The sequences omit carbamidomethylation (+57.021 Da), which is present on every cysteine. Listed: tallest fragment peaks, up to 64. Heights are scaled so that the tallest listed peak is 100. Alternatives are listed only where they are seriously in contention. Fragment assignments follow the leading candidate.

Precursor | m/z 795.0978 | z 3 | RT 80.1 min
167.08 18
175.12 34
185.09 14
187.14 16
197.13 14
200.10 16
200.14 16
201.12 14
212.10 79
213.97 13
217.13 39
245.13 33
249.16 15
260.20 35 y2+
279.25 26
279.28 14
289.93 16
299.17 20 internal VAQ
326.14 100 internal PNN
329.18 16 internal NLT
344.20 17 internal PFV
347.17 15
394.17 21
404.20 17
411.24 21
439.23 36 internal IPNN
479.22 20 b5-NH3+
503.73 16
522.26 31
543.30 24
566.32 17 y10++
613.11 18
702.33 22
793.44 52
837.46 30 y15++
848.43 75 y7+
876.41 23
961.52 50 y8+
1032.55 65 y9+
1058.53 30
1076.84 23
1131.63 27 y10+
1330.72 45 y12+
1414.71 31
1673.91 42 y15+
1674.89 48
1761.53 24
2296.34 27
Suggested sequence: GIPNNLTPFVAQVAIGMRDELK
Est. probability: 0.90
Modified residues: none
Chemical formula: C106H175N29O31S
Matched intensity: 42%
Cleavages seen: 7 of 21
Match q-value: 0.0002
Organism: Elysia crispata
Order not fixed by the main ion series: G1-T7, P8-V10, A11-Q12, G16-E20, L21-K22

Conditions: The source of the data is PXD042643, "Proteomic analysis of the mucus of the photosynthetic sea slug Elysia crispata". The specimen is from Elysia crispata. The sample: material: mucus; time: adult. enzyme=trypsin. The fragmentation method was HCD, and the measurements were made on Q Exactive.